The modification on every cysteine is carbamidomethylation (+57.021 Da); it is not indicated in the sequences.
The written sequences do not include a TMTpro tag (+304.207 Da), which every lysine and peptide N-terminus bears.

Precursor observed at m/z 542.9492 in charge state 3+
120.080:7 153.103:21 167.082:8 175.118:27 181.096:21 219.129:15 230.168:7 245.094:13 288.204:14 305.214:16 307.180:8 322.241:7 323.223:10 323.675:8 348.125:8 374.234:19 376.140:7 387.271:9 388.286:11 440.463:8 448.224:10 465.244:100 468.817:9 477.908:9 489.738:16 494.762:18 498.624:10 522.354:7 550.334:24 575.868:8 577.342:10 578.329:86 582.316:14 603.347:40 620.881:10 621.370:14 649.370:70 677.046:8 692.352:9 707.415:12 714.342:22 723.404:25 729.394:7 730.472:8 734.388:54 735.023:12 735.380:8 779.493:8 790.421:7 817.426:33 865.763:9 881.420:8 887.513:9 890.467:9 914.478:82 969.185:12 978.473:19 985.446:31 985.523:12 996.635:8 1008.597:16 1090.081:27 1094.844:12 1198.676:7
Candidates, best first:
  CLAPM[+15.9949]MSEVIR [good]
  CLAPMM[+15.9949]SEVIR [speculative]
The site of the modification is ambiguous.
Elemental formula: C62[13C]7H120N16[15N]2O20S3
Calculated monoisotopic mass: 1625.8264 Da
Precursor mass error: -0.4 ppm
Cleavages seen: 9 of 10
Taxon: Homo sapiens
Measured neutral mass: 1625.826 Da
Stretches of unproven order: S7-E8
Annotated peaks under the best match: y1 175.118 | y2 288.204 | y3 387.271 | y5 603.347 | y6 734.388 | y7 881.420 | y8 978.473 | y8++ 489.738 | b1 465.244 | b2 578.329 | b3 649.370 | y7-CH4SO 817.426 | y8-CH4SO 914.478 | a2 550.334 | a3 621.370 | int. PM[+15.9949] 245.094 | whole tag 305.214

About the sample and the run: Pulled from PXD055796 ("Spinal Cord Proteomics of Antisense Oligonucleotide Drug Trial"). This one is from Homo sapiens. Recorded for this sample: run type: fraction series; material: spinal cord tissue; extract: high-pH reversed-phase peptide fraction; fraction: 86. The protein sample was treated with trypsin for digestion. Which instrument and fragmentation? Orbitrap Astral and HCD.